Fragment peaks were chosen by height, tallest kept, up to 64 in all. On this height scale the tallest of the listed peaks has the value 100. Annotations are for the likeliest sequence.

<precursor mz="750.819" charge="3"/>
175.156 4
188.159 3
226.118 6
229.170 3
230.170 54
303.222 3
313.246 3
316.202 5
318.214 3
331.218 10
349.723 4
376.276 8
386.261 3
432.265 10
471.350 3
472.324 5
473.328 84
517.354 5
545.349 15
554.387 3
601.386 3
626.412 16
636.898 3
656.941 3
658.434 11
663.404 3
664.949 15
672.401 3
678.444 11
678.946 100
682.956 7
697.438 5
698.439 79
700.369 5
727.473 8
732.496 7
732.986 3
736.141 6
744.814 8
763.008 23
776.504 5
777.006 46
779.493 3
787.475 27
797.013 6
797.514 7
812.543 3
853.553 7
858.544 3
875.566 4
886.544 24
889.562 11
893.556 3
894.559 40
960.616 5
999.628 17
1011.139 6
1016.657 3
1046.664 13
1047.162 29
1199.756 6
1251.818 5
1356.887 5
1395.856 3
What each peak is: {"y1": 376.276, "y2": 473.328, "y3": 601.386, "y4": 698.439, "y4++": 349.723, "y5": 797.514, "y6": 894.559, "y7": 1251.818, "y7++": 626.412, "y8++": 682.956, "y9++": 732.496, "y10++": 797.013, "y11++": 853.553, "y13++": 960.616, "b1": 331.218, "b2": 432.265, "b3": 545.349, "b4": 658.434, "b5": 787.475, "b6": 886.544, "b7": 999.628, "b8": 1356.887, "b8++": 678.946, "b9++": 727.473, "b10++": 777.006, "b12++": 889.562, "a1": 303.222, "a3": 517.354, "a6": 858.544, "precursor-H2O+++": 744.814, "int(PQ)": 226.118, "int(IK[+229.1629])": 471.350, "int(K[+229.1629]PV)": 554.387, "tag ion": 230.170}
Assignment: [+229.1629]-TTILEVIK[+229.1629]PVPQPK[+229.1629] - 0.99
Modifications: a TMT 6/10/11-plex tag on the N-terminus, a TMT 6/10/11-plex tag on K8 and a TMT 6/10/11-plex tag on K14
Monoisotopic mass: 2249.4331 Da
Matched intensity: 77%
From protein: V-set and immunoglobulin domain containing 10 like (VSIG10L, A0A8V0YY45)
Protein positions: 115-128
Protein's organism: Gallus gallus
Neutral mass: 2249.435 Da

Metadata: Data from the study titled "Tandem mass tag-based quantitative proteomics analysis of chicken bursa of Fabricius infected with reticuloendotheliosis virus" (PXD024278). The sample was sourced from Gallus gallus. Sample details: strain: specific-pathogen-free chicken; material: bursa of Fabricius; fraction: 5. Peptides were produced with trypsin as the protease. Fragmentation was carried out by HCD, with Q Exactive Plus as the instrument.